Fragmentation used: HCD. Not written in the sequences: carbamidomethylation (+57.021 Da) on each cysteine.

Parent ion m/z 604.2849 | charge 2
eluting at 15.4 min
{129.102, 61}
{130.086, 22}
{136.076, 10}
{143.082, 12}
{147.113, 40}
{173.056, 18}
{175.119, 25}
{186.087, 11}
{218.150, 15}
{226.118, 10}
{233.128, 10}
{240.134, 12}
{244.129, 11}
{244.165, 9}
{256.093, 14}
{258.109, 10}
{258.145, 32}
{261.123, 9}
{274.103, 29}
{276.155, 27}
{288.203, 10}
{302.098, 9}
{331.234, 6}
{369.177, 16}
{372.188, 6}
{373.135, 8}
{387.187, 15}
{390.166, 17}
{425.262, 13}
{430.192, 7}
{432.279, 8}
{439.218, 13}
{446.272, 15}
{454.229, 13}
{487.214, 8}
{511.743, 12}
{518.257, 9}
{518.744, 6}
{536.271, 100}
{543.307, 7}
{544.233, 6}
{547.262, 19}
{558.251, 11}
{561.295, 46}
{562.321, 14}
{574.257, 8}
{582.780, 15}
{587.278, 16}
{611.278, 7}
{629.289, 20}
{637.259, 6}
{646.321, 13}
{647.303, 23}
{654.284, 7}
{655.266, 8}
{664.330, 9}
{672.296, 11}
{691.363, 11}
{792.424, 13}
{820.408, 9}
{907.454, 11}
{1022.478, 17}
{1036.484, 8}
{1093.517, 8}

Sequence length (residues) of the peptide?
It has 10 residues.

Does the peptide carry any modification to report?
Yes, this peptide has carbamylation on the N-terminus.

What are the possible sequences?
[+43.0058]-AADDKQPYEK
Reliability: 99%
Not ruled out: none found

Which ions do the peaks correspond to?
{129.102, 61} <y1-H2O>
{130.086, 22} <y1-NH3>
{136.076, 10} <immonium Y>
{143.082, 12} <none>
{147.113, 40} <y1>
{173.056, 18} <none>
{175.119, 25} <none>
{186.087, 11} <b2>
{218.150, 15} <none>
{226.118, 10} <QP internal>
{233.128, 10} <PY-CO internal>
{240.134, 12} <none>
{244.129, 11} <DK internal>
{244.165, 9} <none>
{256.093, 14} <none>
{258.109, 10} <none>
{258.145, 32} <y2-H2O>
{261.123, 9} <PY internal>
{274.103, 29} <none>
{276.155, 27} <y2>
{288.203, 10} <none>
{302.098, 9} <ADD internal>
{331.234, 6} <none>
{369.177, 16} <none>
{372.188, 6} <DKQ internal>
{373.135, 8} <none>
{387.187, 15} <none>
{390.166, 17} <PYE internal>
{425.262, 13} <none>
{430.192, 7} <ADDK internal>
{432.279, 8} <none>
{439.218, 13} <y3>
{446.272, 15} <none>
{454.229, 13} <y7++>
{487.214, 8} <DDKQ internal>
{511.743, 12} <y8++>
{518.257, 9} <y4-H2O>
{518.744, 6} <none>
{536.271, 100} <y4>
{543.307, 7} <none>
{544.233, 6} <b5>
{547.262, 19} <y9++>
{558.251, 11} <none>
{561.295, 46} <none>
{562.321, 14} <none>
{574.257, 8} <none>
{582.780, 15} <none>
{587.278, 16} <none>
{611.278, 7} <none>
{629.289, 20} <none>
{637.259, 6} <none>
{646.321, 13} <y5-H2O>
{647.303, 23} <y5-NH3>
{654.284, 7} <b6-H2O>
{655.266, 8} <b6-NH3>
{664.330, 9} <y5>
{672.296, 11} <b6>
{691.363, 11} <none>
{792.424, 13} <y6>
{820.408, 9} <none>
{907.454, 11} <y7>
{1022.478, 17} <y8>
{1036.484, 8} <none>
{1093.517, 8} <y9>

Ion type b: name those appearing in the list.
b2, b5 and b6.

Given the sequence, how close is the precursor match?
The theoretical value, m/z 604.2831, yields a relative error of +3.0 ppm.

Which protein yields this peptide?
High mobility group protein B1 (HMGB1, P09429), residues 137 to 146.